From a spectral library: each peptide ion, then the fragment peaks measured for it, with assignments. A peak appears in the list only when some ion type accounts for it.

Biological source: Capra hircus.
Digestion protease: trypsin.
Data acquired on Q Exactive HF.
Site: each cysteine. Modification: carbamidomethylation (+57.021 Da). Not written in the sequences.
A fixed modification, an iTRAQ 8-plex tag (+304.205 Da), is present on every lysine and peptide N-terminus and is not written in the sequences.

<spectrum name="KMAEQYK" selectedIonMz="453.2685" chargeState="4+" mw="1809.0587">
<peak_mz>101.071 102.055 104.053 136.076 173.092 201.087 305.209 369.256 434.777 451.314 470.295 534.817 598.844 614.378 725.411</peak_mz>
<abundance>0.16 0.14 0.13 0.55 0.04 0.05 0.12 1.00 0.43 0.35 0.24 0.16 0.05 0.11 0.04</abundance>
<ion>"immonium Q" "immonium E" "immonium M" "immonium Y" "int. AE-28" "int. AE" "tag ion" "b1(2+)" "b2(2+)" "y1" "b3(2+)" "b4(2+)" "b5(2+)" "y2" "y3-17"</ion>
</spectrum>
Posterior probability: 99%

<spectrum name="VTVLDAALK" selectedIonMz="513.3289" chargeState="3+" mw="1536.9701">
<peak_mz>229.119 282.701 305.211 404.278 451.314 487.314 505.327 564.400 586.382 604.396 635.428 717.470 821.493 832.504 903.547</peak_mz>
<abundance>0.27 0.09 0.23 0.63 1.00 0.64 0.66 0.30 0.27 0.68 0.11 0.11 0.09 0.61 0.16</abundance>
<ion>"int. LD" "y2(2+)" "tag ion" "b1" "y1" "b2-18" "b2" "y2" "b3-18" "b3" "y3" "b4" "y5" "b5" "b6"</ion>
</spectrum>
Posterior probability: 99%

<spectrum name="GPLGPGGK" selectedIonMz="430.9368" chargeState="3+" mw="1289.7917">
<peak_mz>305.209 331.708 362.230 451.316 508.336 544.373 565.356 572.366 629.391</peak_mz>
<abundance>0.11 0.17 1.00 0.23 0.15 0.12 0.39 0.08 0.14</abundance>
<ion>"tag ion" "y4(2+)" "b1" "y1" "y2" "a3" "y3" "b3" "b4"</ion>
</spectrum>
Posterior probability: 99%

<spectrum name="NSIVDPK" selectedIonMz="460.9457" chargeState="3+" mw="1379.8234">
<peak_mz>274.687 419.251 451.314 478.288 488.273 506.283 548.366 591.372 601.358 619.368</peak_mz>
<abundance>0.58 0.63 0.72 0.29 0.56 1.00 0.70 0.15 0.14 0.24</abundance>
<ion>"y2(2+)" "b1" "y1" "a2" "b2-18" "b2" "y2" "a3" "b3-18" "b3"</ion>
</spectrum>
Posterior probability: 98%